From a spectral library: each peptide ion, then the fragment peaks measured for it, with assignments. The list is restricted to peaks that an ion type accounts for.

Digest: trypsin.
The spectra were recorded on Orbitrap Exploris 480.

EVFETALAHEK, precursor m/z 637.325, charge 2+
[110.071,14%] "H immonium", [120.081,66%] "F immonium", [129.102,16%] "y1-H2O", [130.086,4%] "y1-NH3", [147.113,8%] "y1", [201.123,72%] "a2",
[209.103,3%] "int AH", [211.108,9%] "b2-H2O", [229.118,30%] "b2", [249.124,16%] "int FE-CO", [258.145,5%] "y2-H2O", [267.109,7%] "int HE",
[276.156,7%] "y2", [277.119,22%] "int FE", [338.146,4%] "int AHE", [358.176,8%] "b3-H2O", [360.156,6%] "int FET-H2O", [376.185,5%] "b3",
[378.165,6%] "int FET", [413.214,33%] "y3", [451.228,4%] "int LAHE", [484.251,31%] "y4", [588.262,3%] "b5-H2O", [597.336,26%] "y5",
[668.372,33%] "y6", [751.412,4%] "y7-H2O", [769.420,81%] "y7", [880.452,25%] "y8-H2O", [898.462,49%] "y8", [1027.520,13%] "y9-H2O",
[1045.530,100%] "y9"
Confidence: 99%

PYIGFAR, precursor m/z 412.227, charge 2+
[112.087,2%] "R-NH3 immonium", [120.081,34%] "F immonium", [136.076,20%] "Y immonium", [143.118,11%] "int IG-CO", [171.113,3%] "int IG", [175.119,18%] "y1",
[229.130,6%] "y2-NH3", [233.129,50%] "a2", [246.156,2%] "y2", [261.124,19%] "b2", [276.134,3%] "int GFA", [318.182,2%] "int IGF",
[334.175,2%] "int YIG", [376.198,3%] "y3-NH3", [393.224,3%] "y3", [433.219,6%] "y4-NH3", [450.246,45%] "y4", [546.303,5%] "y5-NH3",
[563.330,95%] "y5", [709.366,5%] "y6-NH3", [726.392,100%] "y6"
Confidence: 99%

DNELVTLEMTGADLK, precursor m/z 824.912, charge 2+
[129.102,5%] "y1-H2O", [147.113,5%] "y1", [201.123,3%] "int VT", [212.067,3%] "b2-H2O", [213.051,5%] "b2-NH3", [215.140,4%] "int TL",
[230.077,30%] "b2", [243.135,5%] "int EL", [244.093,4%] "int NE", [260.197,7%] "y2", [331.125,6%] "a3", [339.166,3%] "int NEL-H2O",
[341.109,4%] "b3-H2O", [342.093,13%] "b3-NH3", [344.181,3%] "int TLE", [345.141,4%] "int TGAD", [357.177,4%] "int NEL", [359.120,61%] "b3",
[375.224,6%] "y3", [446.261,4%] "y4", [454.193,3%] "b4-H2O", [455.177,11%] "b4-NH3", [472.204,23%] "b4", [503.282,12%] "y5",
[571.271,4%] "b5", [604.330,16%] "y6", [672.316,3%] "b6", [735.370,21%] "y7", [846.401,6%] "y8-H2O", [864.414,33%] "y8",
[977.497,28%] "y9", [1060.534,6%] "y10-H2O", [1078.545,100%] "y10", [1159.604,5%] "y11-H2O", [1177.614,53%] "y11", [1290.697,16%] "y12"
Confidence: 99%

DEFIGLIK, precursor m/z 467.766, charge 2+
[120.081,70%] "F immonium", [129.102,21%] "y1-H2O", [130.086,13%] "y1-NH3", [147.113,31%] "y1", [171.113,6%] "int IG", [217.082,97%] "a2",
[233.165,19%] "int FI-CO", [242.187,4%] "y2-H2O", [245.077,62%] "b2", [260.197,30%] "y2", [261.160,11%] "int FI", [284.197,22%] "int IGL",
[318.181,33%] "int FIG", [373.281,6%] "y3", [392.145,8%] "b3", [397.281,3%] "int IGLI", [430.302,79%] "y4", [431.265,27%] "int FIGL",
[543.386,57%] "y5", [690.454,100%] "y6", [801.484,5%] "y7-H2O"
Confidence: 99%